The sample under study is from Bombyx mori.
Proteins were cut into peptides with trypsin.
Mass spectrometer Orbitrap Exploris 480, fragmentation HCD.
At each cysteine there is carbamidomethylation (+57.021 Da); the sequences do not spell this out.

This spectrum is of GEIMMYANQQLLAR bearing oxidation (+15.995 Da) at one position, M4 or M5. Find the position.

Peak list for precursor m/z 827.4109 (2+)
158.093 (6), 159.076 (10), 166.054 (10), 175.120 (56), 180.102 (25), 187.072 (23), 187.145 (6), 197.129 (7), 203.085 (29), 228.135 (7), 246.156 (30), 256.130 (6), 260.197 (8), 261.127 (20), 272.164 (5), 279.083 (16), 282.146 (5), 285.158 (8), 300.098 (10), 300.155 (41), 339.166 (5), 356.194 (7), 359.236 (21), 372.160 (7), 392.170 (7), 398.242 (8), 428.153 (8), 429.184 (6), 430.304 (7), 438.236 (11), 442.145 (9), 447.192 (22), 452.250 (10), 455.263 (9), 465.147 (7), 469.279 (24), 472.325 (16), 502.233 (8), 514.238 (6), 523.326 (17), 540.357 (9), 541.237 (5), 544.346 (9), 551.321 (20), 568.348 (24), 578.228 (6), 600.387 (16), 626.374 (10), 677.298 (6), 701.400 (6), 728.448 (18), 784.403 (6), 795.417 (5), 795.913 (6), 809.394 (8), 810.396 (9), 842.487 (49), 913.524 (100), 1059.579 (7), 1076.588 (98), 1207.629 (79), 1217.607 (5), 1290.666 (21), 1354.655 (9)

b4 at 447.192 and y10 at 1207.629: consistent with M4, not with M5. It is on M4, making the peptide GEIM[+15.9949]MYANQQLLAR.

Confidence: 0.99
Peak identities:
* 913.524 = y8
* 1076.588 = y9
* 1207.629 = y10
* 175.120 = y1
* 842.487 = y7
* 300.155 = b3
* 246.156 = y2
* 187.072 = b2
* 447.192 = b4
* 1290.666 = y11-CH4SO
* 261.127 = IM[+15.9949] internal
* 728.448 = y6
* 279.083 = M[+15.9949]M internal
* 472.325 = y4
* 600.387 = y5
* 159.076 = a2
* 442.145 = M[+15.9949]MY internal
* 1354.655 = y11
* 392.170 = IM[+15.9949]M internal
* 514.238 = b5-CH4SO
* 429.184 = b4-H2O
* 677.298 = b6-CH4SO
* 578.228 = b5
* 158.093 = y1-NH3
* 272.164 = a3
* 282.146 = b3-H2O